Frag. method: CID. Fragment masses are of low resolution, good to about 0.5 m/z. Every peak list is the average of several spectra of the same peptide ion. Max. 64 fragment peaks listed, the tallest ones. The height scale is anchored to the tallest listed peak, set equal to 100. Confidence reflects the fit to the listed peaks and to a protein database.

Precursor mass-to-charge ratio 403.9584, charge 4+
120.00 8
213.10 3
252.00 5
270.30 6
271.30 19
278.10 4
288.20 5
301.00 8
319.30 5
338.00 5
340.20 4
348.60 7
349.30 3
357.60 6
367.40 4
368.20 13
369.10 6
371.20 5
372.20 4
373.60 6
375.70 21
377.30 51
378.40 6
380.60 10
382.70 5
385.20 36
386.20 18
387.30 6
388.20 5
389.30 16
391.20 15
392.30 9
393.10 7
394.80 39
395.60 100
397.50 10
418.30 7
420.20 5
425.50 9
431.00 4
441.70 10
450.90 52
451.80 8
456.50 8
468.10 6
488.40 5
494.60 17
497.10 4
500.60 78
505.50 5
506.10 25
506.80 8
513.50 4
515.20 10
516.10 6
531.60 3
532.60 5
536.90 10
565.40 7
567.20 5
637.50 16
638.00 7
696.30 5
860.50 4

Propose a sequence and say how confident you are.
NPKPFEFPDGVTHK (very strong, 99%)

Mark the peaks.
120.00  imm. F
271.30  y5++
301.00  y8+++
340.20  b3
368.20  y3-NH3 or y7-H2O++
377.30  y7++
385.20  y3
420.20  b4-NH3
425.50  y11+++
441.70  y8-H2O++
450.90  y8++
500.60  y13+++
515.20  y9++
536.90  b9++
565.40  b10++
637.50  y11++
696.30  b6-NH3
860.50  b7

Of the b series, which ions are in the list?
b3, b7, b9 and b10.